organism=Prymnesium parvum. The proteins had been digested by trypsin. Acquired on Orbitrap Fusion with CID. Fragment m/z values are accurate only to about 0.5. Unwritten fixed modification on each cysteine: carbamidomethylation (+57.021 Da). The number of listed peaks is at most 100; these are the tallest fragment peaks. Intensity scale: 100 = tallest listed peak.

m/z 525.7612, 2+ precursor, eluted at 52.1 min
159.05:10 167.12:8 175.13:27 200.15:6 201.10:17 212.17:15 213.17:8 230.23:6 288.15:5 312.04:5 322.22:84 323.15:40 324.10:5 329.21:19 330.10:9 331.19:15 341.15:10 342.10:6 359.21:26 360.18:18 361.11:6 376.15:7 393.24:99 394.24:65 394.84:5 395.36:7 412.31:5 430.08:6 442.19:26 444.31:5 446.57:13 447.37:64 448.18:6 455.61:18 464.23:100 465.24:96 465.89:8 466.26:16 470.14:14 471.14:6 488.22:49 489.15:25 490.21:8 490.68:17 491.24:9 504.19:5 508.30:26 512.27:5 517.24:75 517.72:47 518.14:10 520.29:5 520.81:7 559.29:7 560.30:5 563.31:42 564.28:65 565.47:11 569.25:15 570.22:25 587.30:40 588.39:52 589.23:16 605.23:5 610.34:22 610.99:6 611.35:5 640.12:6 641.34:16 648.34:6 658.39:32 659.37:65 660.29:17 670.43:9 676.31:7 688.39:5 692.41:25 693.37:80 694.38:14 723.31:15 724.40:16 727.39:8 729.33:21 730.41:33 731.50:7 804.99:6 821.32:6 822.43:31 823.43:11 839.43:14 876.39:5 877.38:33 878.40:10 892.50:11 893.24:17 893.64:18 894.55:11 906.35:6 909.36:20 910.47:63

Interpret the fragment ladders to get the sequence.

The neutral mass is 1049.508 Da for the 2+ precursor at m/z 525.7612.

y-ion ladder, read starting at the C-terminus, from H2O plus a proton (19.018):
y1 175.13: +156.11 = R
y2 322.22: +147.09 = F
y3 393.24: +71.02 = A
y4 464.23: +70.99 = A
y5 563.31: +99.08 = V
y6 692.41: +129.10 = E
y8 892.50: +200.09 = maybe A + E, or L/I + S, or T + V; order not shown
How far from the last y ion to MH+? 158.02 = maybe A + S, or G + T; order not shown

b series read N-terminus first; origin at a proton (1.007):
b2 159.05: +158.04 = maybe A + S, or G + T; order not shown
b3 230.23: +71.18 = A
b4 359.21: +128.98 = E
b5 488.22: +129.01 = E
b6 587.30: +99.08 = V
b7 658.39: +71.09 = A
b8 729.33: +70.94 = A
b9 876.39: +147.06 = F
MH+ - H2O - last b ion: 156.11 = R

Result: [158.04]AEEVAAFR, incomplete where a mass is shown.

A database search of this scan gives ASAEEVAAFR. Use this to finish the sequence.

AS accounts for the 158.04 gap (calc. 158.069).
Whole peptide: calculated 1049.514 Da, measured 1049.508.

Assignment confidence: secure
Annotated peaks:
| m/z | ion |
|---|---|
| 159.05 | b_2 |
| 175.13 | y_1 |
| 212.17 | b_3-H2O |
| 230.23 | b_3 |
| 322.22 | y_2 |
| 331.19 | a_4 |
| 341.15 | b_4-H2O |
| 359.21 | b_4 |
| 376.15 | y_3-NH3 |
| 393.24 | y_3 |
| 464.23 | y_4 |
| 470.14 | b_5-H2O |
| 488.22 | b_5 |
| 517.72 | precursor-NH3 2+ |
| 559.29 | a_6 |
| 563.31 | y_5 |
| 569.25 | b_6-H2O |
| 587.30 | b_6 |
| 658.39 | b_7 |
| 692.41 | y_6 |
| 729.33 | b_8 |
| 876.39 | b_9 |
| 892.50 | y_8 |